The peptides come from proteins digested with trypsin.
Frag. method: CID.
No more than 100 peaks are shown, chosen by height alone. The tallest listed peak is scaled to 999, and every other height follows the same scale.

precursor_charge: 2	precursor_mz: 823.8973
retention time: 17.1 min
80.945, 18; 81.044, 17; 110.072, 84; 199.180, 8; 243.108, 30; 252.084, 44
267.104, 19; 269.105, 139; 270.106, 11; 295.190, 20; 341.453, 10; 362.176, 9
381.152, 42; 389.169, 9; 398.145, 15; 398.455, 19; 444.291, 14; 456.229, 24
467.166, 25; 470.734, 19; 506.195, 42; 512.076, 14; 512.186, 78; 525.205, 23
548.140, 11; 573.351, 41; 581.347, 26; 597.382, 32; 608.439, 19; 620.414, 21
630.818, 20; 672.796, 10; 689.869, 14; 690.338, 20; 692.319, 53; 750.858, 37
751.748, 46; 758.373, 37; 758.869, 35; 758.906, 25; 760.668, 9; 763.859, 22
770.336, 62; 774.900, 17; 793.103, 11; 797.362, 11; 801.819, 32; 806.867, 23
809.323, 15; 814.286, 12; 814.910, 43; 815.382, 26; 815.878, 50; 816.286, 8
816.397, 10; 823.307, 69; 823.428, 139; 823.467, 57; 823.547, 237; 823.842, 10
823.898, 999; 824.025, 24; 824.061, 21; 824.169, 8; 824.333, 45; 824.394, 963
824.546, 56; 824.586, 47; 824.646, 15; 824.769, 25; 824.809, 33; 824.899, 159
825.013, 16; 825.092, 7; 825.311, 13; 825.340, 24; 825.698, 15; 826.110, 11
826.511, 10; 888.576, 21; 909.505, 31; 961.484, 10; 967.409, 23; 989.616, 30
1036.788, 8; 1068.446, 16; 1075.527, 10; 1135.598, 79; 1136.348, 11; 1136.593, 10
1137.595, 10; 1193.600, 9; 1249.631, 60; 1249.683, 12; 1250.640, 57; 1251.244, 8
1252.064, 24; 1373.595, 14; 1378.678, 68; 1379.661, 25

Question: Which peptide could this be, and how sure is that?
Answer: MHENPEAWAHGIVR, probability 99%

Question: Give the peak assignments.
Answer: 269.105 (b2), 110.072 (immonium H), 1135.598 (y10), 512.186 (b4), 1378.678 (y12), 1249.631 (y11), 1250.640 (y11 isotope), 815.878 (parent-NH3 2+ isotope), 381.152 (int. HEN), 758.373 (y13 2+), 758.869 (y13 2+ isotope), 909.505 (y8), 581.347 (y5), 815.382 (parent-NH3 2+), 525.205 (b9-NH3 2+), 398.145 (b3), 809.323 (b7), 444.291 (y4), 1373.595 (b12), 270.106 (b2 isotope), 1136.593 (y10 isotope), 1137.595 (y10 2nd isotope)

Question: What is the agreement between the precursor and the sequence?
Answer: Since the calculated m/z is 823.8964, the error works out to +1.0 ppm.

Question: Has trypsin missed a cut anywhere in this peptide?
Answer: No missed cleavages.

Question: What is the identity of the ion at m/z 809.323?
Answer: Peak at m/z 809.323, assigned b7: the first 7 residues (MHENPEA), charge 1+.